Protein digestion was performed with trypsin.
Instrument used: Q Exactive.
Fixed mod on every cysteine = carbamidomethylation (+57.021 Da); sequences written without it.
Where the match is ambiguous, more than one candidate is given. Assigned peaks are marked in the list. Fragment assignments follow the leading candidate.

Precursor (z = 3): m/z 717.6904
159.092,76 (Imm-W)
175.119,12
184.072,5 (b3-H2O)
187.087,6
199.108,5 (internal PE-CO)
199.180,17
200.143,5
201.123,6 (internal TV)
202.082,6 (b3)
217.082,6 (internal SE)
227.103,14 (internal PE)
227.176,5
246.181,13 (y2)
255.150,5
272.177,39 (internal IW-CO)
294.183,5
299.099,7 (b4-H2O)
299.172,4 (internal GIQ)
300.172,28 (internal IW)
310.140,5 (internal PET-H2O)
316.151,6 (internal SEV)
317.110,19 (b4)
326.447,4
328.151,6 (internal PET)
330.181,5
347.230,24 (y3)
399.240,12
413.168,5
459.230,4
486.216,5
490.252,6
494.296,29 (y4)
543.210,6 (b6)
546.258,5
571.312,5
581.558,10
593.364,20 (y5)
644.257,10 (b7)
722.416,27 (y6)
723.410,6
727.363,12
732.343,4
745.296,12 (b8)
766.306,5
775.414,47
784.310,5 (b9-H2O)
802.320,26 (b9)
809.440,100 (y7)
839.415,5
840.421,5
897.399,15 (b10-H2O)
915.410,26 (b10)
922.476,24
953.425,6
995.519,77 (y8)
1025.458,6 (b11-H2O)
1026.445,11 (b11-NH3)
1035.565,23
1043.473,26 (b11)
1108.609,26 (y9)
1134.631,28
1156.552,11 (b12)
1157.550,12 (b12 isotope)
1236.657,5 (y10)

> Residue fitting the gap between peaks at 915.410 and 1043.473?
That is a gap of 128.063, so it matches glutamine (Q) (residue mass 128.059).

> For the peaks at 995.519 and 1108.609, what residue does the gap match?
Gap 113.090: leucine or isoleucine (L/I), residue mass 113.084.

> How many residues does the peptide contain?
Length: 20 residues.

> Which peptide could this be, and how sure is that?
GGSDPETTGIQIWSEVFTVK [99%]

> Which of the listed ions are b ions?
b3, b4, b6, b7, b8, b9, b10, b11 and b12.

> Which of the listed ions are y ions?
y2, y3, y4, y5, y6, y7, y8, y9 and y10.

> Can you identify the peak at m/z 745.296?
m/z 745.296 is labelled b8, which refers to the first 8 residues (GGSDPETT), charge 1+.

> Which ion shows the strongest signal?
At m/z 809.440 the ion is y7, which denotes the last 7 residues (SEVFTVK), charge 1+.